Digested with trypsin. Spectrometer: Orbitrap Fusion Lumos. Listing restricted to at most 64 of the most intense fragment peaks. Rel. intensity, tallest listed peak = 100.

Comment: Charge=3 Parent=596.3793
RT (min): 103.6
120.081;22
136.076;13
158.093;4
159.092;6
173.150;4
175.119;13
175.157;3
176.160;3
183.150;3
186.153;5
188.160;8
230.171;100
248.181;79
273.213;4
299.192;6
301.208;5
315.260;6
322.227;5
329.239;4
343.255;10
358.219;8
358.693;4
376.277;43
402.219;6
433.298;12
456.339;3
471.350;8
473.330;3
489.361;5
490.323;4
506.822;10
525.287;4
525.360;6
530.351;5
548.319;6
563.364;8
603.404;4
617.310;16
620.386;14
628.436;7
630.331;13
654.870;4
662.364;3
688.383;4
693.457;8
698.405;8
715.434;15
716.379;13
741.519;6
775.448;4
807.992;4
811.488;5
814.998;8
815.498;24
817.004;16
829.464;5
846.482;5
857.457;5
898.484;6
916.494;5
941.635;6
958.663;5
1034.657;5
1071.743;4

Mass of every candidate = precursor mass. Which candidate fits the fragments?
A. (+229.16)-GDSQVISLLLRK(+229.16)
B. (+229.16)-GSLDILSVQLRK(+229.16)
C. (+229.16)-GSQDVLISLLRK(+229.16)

A fits best. Matches among the b and y ions: 9 for A, 1 for B and 6 for C.

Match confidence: 90%
Close rivals: (+229.16)-GDSQVISLLRLK(+229.16), 5%
Peak labels for the first candidate: 230.171 is cleaved tag; 376.277 is y1; 617.310 is b4; 716.379 is b5; 693.457 is y10(2+); 628.436 is y3-NH3; 741.519 is y4-NH3; 941.635 is y6-NH3; 898.484 is b7-H2O; 402.219 is b2; 916.494 is b7; 829.464 is b6; 958.663 is y6; 1071.743 is y7; 688.383 is a5